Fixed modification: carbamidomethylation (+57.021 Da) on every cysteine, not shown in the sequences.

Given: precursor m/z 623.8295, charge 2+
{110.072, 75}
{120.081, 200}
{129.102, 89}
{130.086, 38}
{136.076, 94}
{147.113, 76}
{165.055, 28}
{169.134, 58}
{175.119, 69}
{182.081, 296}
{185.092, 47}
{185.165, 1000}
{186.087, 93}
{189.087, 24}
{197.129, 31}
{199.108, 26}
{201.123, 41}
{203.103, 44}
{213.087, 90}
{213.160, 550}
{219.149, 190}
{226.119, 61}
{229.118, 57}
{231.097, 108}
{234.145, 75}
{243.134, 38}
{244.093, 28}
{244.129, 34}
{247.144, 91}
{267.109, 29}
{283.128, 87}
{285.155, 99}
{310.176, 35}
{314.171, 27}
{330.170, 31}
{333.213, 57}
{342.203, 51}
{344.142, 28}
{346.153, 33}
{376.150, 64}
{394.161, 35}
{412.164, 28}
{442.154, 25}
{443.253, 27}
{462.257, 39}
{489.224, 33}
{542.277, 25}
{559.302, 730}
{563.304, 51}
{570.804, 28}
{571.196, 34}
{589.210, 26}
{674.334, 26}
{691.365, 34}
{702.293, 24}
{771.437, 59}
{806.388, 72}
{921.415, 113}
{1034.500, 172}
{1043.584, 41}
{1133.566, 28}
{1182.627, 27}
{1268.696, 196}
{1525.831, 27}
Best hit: IVLDDQTEVSK (confidence 99%)
Mods: none
Chemical formula: C53H91N13O21
Precursor error: -0.6 ppm
Matched intensity: 40%
Bonds covered: 10 of 10
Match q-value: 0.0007
From protein: RWD domain-containing protein 4 (LOC118267143, A0A2H1VUK2)
Residues: 127-137
Protein's organism: Spodoptera frugiperda
Stretches of unproven order: none
Explained peaks:
m/z 185.165: a2+
m/z 213.160: b2+
m/z 1034.500: y9+
m/z 921.415: y8+
m/z 129.102: y1-H2O+
m/z 147.113: y1+
m/z 234.145: y2+
m/z 806.388: y7+
m/z 333.213: y3+
m/z 563.304: y5+
m/z 462.257: y4+
m/z 130.086: y1-NH3+
m/z 691.365: y6+
m/z 1133.566: y10+
m/z 674.334: y6-NH3+

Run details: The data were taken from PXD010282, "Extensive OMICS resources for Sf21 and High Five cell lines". The study covers Spodoptera frugiperda and Trichoplusia ni. Sample conditions: strain: Sf21; material: cells; extract: tryptic peptides, high pH reversed-phase prefractionated; method: MaxQuant Andromeda peak list, HCD FTMS. Proteins were subjected to digestion with trypsin. Fragment m/z values are singly charged equivalents where a charge could be assigned, and as recorded otherwise.